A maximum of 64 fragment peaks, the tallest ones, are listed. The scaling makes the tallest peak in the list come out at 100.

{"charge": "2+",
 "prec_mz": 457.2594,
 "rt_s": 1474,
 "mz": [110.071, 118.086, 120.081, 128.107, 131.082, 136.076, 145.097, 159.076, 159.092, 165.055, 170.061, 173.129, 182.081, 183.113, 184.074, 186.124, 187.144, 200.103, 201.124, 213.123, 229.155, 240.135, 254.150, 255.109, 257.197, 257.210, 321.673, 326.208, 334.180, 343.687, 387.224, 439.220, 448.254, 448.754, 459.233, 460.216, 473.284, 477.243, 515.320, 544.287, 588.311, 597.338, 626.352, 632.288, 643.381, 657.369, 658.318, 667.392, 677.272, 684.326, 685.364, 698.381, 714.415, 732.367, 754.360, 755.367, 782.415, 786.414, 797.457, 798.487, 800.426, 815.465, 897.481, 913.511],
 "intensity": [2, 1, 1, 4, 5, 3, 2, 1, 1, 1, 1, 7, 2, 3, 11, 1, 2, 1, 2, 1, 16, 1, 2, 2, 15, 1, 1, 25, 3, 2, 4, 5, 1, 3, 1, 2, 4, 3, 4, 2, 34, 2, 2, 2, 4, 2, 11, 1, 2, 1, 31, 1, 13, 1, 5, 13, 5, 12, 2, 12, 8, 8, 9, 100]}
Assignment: DRSTKPPL - tentative, 55%; SERSKPPL - tentative, 40%
Neutral mass: 912.504 Da
Fragment annotation under the best match: 913.511 p, 588.311 b_5, 685.364 b_6, 326.208 y_3, 229.155 y_2, 798.487 y_7, 782.415 b_7, 473.284 int. RSTK, 334.180 b_6-H2O 2+, 657.369 a_6, 460.216 b_4, 255.109 b_2-NH3, 448.254 p-H2O 2+
Probably co-isolated: VTAQKPTAV, charge 2, m/z 457.77; its peaks: 118.086 y_1, 201.124 b_2, 387.224 y_4, 515.320 y_5, 643.381 y_6, 714.415 y_7, 797.457 b_8, 815.465 y_8

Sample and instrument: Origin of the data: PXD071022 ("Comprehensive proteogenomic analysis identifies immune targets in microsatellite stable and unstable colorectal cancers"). The sample was obtained from Homo sapiens. Sample details: material: primary tumor tissue (colon); clinical group: colorectal adenocarcinoma; extract: HLA class I peptides (W6/32 immunoprecipitation). The peptides were not produced by a protease digestion step. Measurements were performed with Orbitrap Ascend as the instrument.